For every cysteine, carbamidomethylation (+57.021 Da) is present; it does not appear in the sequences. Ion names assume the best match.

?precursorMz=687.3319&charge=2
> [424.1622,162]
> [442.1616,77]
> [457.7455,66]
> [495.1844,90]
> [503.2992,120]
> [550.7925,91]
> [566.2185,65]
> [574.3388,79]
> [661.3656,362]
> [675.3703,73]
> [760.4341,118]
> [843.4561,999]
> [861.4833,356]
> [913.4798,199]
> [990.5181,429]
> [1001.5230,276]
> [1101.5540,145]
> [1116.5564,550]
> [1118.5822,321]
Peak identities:
843.46 → y7
457.75 → y8²⁺
1001.52 → y9
1116.56 → y10
442.16 → b4-H2O
Peptide call: EQDSAPSLEELR [0.90]
Modified residues: none | Monoisotopic mass: 1372.6470 Da | Bond coverage: 4 of 11 | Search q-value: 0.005 | Measured neutral mass: 1372.649 Da

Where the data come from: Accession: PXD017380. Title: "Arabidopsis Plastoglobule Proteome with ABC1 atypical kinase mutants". Species: Arabidopsis thaliana. The sample: strain: Col-0; time: 2.5 weeks growth; medium: soil, 16 hour photoperiod. The digestion used trypsin. The mass spectrometer was Q Exactive.